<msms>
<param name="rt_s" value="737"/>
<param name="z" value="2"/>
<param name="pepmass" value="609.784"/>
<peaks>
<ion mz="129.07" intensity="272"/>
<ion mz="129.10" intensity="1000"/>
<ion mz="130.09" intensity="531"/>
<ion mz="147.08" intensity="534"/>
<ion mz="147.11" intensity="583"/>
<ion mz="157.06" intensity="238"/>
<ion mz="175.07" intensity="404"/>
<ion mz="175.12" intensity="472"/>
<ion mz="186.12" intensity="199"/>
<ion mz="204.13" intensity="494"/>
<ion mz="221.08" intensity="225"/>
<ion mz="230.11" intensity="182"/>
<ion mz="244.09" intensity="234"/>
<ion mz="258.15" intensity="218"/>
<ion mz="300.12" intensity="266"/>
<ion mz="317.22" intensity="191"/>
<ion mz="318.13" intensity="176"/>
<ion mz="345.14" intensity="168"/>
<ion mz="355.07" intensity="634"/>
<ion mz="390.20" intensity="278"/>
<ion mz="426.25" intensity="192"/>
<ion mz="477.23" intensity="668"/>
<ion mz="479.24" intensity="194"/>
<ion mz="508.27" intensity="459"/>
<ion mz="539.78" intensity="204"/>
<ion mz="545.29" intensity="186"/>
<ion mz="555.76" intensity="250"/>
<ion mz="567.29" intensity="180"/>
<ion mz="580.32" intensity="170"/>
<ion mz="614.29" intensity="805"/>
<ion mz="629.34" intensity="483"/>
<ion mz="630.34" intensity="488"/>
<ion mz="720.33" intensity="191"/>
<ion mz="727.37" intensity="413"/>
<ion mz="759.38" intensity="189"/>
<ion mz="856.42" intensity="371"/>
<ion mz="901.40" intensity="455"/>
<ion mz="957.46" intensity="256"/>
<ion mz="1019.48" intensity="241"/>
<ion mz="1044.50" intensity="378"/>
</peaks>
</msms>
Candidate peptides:
1. SSSTELHSNEK - 99%
Calculated monoisotopic mass: 1217.5524 Da | Matched intensity: 55% | Bond coverage: 8 of 10 | Protein: 1-phosphatidylinositol 4,5-bisphosphate phosphodiesterase gamma-1 (PLCG1, P19174) | Organism: Homo sapiens | Observed mass: 1217.553 Da | Order not fixed by the main ion series: N9-E10
Identified fragments: 147.11 y1; 390.20 y3; 477.23 y4; 614.29 y5; 727.37 y6; 856.42 y7; 957.46 y8; 479.24 y8 2+; 1044.50 y9; 175.07 b2; 129.10 y1-H2O; 130.09 y1-NH3; 258.15 y2-H2O; 157.06 b2-H2O; 244.09 b3-H2O; 345.14 b4-H2O; 147.08 a2; 300.12 STE-H2O internal; 318.13 STE internal

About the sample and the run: Organism(s): Homo sapiens. The sample: clinical group: histologically normal; time: adult; material: CD4+ T cells; extract: basic reversed-phase peptide fractionation; method: basic reversed-phase fractionation, LTQ Orbitrap Elite; fraction: 03. Which fragmentation method? HCD.